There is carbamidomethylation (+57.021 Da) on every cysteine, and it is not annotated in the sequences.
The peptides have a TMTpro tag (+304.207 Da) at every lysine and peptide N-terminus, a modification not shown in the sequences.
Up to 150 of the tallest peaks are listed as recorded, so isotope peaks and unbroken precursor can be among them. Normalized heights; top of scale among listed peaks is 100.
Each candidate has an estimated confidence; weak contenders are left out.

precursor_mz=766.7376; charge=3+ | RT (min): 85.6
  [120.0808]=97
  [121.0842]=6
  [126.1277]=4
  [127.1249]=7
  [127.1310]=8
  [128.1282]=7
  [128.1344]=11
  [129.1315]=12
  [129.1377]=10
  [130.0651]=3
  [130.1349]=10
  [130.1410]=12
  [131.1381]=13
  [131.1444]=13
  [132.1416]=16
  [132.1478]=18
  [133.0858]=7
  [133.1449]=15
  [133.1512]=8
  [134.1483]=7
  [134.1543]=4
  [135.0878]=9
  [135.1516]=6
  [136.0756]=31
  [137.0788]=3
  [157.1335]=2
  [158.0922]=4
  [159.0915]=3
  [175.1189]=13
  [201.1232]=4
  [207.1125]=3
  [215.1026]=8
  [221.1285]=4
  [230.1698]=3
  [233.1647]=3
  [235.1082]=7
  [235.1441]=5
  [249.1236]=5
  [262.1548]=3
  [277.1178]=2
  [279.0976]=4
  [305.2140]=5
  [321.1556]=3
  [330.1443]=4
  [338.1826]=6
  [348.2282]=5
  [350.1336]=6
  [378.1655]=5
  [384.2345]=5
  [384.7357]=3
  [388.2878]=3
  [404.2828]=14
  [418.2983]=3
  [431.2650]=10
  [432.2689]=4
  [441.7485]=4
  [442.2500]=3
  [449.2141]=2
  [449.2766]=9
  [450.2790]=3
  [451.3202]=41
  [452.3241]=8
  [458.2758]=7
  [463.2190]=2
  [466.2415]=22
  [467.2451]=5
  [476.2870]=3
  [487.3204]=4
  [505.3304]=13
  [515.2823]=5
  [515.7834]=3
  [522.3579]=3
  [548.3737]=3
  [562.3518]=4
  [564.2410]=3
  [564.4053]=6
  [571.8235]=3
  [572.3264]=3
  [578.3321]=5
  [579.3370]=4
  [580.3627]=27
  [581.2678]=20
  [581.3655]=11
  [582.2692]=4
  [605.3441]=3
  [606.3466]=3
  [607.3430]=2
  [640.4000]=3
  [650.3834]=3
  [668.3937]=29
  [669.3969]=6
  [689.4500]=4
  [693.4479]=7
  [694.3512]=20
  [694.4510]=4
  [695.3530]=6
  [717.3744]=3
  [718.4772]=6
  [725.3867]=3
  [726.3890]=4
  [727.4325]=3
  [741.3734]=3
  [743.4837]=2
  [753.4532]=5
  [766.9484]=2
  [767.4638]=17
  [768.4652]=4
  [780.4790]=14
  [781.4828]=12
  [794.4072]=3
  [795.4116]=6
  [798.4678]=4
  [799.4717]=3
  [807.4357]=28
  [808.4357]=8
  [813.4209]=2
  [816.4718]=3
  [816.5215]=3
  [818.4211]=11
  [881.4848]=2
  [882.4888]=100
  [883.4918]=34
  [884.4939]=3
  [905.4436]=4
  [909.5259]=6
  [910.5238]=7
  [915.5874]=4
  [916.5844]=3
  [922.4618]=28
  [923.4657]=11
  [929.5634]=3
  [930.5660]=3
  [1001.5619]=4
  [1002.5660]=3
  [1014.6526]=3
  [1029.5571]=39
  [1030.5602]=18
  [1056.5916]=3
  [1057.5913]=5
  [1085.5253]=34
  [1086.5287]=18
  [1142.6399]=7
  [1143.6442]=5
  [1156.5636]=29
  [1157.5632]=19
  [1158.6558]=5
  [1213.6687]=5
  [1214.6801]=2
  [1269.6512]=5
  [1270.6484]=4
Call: VTYVDFLAYDILDQYR
Posterior probability: 0.99
Mass error: +0.2 ppm
Backbone bonds with an ion: 14 of 15
Neutral mass: 2297.191 Da
Order taken from the database: V4-D5
Annotation:
120.0808 immonium F
121.0842 immonium F iso1
126.1277 tag reporter
127.1249 tag reporter
127.1310 tag reporter
128.1282 tag reporter
128.1344 tag reporter
129.1315 tag reporter
129.1377 tag reporter
130.1349 tag reporter
130.1410 tag reporter
131.1381 tag reporter
131.1444 tag reporter
132.1416 tag reporter
132.1478 tag reporter
133.1449 tag reporter
133.1512 tag reporter
134.1483 tag reporter
134.1543 tag reporter
135.1516 tag reporter
136.0756 immonium Y
137.0788 immonium Y iso1
158.0922 y1-NH3
175.1189 y1
207.1125 AY-CO internal
215.1026 VD internal
235.1082 AY internal
279.0976 YD internal
305.2140 cleaved tag
321.1556 y2-NH3
338.1826 y2
350.1336 AYD internal
378.1655 YVD internal
404.2828 b1
449.2141 y3-NH3
463.2190 LAYD internal
466.2415 y3
467.2451 y3 iso1
487.3204 b2-H2O
505.3304 b2
564.2410 y4-NH3
581.2678 y4
582.2692 y4 iso1
640.4000 a3
650.3834 b3-H2O
668.3937 b3
669.3969 b3 iso1
694.3512 y5
695.3530 y5 iso1
807.4357 y6
808.4357 y6 iso1
882.4888 b5
883.4918 b5 iso1
884.4939 b5 iso2
905.4436 y7-NH3
922.4618 y7
923.4657 y7 iso1
1001.5619 a6
1002.5660 a6 iso1
1029.5571 b6
1030.5602 b6 iso1
1085.5253 y8
1086.5287 y8 iso1
1142.6399 b7
1143.6442 b7 iso1
1156.5636 y9
1157.5632 y9 iso1
1213.6687 b8
1214.6801 b8 iso1
1269.6512 y10
1270.6484 y10 iso1

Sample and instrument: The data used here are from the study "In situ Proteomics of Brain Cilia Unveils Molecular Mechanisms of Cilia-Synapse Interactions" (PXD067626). The origin of the sample is Mus musculus. Sample details: extract: streptavidin-enriched biotinylated proteins; fraction: fraction 8. Proteolysis: trypsin. The technique used to fragment the peptides was HCD.